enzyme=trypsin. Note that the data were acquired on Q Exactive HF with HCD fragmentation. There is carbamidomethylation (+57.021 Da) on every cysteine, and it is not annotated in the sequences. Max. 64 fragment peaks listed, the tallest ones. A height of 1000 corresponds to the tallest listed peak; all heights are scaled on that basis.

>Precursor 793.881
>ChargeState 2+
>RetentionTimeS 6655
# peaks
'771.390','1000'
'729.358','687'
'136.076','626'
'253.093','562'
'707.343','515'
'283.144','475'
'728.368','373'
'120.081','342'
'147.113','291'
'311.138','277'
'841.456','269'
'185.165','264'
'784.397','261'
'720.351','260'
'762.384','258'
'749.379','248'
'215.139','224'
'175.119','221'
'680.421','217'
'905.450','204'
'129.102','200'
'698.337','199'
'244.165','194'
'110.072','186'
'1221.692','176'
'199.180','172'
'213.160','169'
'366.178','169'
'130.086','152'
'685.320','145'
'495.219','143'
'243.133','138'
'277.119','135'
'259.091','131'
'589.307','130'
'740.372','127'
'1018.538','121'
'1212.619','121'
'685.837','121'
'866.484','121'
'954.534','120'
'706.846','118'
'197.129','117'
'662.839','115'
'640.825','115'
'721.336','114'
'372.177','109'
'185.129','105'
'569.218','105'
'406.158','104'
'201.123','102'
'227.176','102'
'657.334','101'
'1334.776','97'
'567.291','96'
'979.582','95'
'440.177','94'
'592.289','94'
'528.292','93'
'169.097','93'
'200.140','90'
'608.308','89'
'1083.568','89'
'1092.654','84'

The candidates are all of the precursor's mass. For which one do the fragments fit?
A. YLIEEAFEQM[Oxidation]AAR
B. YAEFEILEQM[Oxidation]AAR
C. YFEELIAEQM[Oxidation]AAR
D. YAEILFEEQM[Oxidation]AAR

C - YFEELIAEQM[Oxidation]AAR. Series b and y, matched ions: 3 for A, 3 for B, 8 for C and 3 for D.

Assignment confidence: high, 99%
Fragment annotation:
120.081  imm F
136.076  imm Y
175.119  y1
283.144  a2
311.138  b2
372.177  internal EEL
406.158  internal FEE
440.177  b3
528.292  y5-CH4SO
569.218  b4
592.289  y5
657.334  y6-CH4SO
721.336  y6
728.368  y7-CH4SO
841.456  y8-CH4SO
905.450  y8
954.534  y9-CH4SO
1018.538  y9
1212.619  y11-CH4SO